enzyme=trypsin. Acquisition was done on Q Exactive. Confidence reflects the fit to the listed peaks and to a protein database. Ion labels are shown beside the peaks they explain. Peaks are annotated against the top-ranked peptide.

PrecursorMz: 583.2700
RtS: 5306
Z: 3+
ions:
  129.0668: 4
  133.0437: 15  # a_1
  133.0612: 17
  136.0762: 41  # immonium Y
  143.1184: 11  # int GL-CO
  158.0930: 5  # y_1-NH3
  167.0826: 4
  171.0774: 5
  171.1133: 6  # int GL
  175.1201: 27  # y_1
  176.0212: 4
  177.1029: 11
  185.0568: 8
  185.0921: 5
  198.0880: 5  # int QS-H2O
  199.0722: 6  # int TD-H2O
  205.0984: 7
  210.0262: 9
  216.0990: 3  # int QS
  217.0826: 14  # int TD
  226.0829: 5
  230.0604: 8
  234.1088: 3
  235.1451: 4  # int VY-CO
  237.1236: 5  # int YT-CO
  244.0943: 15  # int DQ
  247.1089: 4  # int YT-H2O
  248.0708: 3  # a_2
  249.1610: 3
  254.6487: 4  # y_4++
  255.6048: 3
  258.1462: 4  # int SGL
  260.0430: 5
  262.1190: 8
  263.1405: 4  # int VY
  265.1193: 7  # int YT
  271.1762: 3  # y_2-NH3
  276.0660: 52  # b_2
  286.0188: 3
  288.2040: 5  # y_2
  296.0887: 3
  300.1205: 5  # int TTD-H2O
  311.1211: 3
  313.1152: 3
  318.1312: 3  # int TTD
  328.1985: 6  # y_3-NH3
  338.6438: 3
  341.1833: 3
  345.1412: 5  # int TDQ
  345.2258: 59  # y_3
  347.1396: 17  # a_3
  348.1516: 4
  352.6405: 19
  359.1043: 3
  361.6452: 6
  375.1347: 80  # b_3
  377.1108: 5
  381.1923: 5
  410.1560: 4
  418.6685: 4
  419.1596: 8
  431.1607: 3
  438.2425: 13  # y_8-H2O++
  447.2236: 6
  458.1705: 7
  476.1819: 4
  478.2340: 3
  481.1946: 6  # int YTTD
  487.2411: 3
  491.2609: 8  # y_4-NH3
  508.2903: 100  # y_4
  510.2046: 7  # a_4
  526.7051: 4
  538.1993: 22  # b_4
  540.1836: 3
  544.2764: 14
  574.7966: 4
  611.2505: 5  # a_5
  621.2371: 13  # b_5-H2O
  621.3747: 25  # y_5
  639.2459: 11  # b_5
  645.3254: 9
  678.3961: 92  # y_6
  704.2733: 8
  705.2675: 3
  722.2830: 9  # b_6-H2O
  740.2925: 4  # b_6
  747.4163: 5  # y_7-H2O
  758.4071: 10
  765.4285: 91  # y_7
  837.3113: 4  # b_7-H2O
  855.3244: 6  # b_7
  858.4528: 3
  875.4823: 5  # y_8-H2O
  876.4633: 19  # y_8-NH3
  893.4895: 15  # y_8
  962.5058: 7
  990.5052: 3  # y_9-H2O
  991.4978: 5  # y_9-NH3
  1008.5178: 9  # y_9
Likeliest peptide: C[Carbamidomethyl]DVYTTDQSGLYGIR (very strong, 99%)
PTMs: carbamidomethylation on C1
Monoisotopic mass: 1746.7883 Da
Intensity explained: 76%
Bond coverage: 13 of 14
Measured neutral mass: 1746.788 Da
Order taken from the database: C1-D2